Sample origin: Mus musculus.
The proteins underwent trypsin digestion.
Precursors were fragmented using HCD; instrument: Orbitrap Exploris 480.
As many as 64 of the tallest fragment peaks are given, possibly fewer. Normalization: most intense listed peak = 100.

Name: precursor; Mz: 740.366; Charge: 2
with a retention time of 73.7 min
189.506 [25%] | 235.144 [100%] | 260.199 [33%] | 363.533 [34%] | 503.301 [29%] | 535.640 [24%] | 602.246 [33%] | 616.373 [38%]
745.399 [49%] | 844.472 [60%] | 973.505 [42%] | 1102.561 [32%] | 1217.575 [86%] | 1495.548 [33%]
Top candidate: VYDEEVEEQVLK
Probability correct: 99%
Not ruled out: none in contention
Modifications: none
Elemental formula: C65H102N14O25
Explained intensity: 71%
Bond coverage: 7 of 11
Source protein: WASH complex subunit 2 (Washc2, Q6PGL7)
Location: 98-109
Stretches of unproven order: V1-Y2, E8-V10, L11-K12
Interpreted peaks: a(2) 235.144, y(2) 260.199, y(5) 616.373, y(6) 745.399, y(7) 844.472, y(8) 973.505, y(9) 1102.561, y(10) 1217.575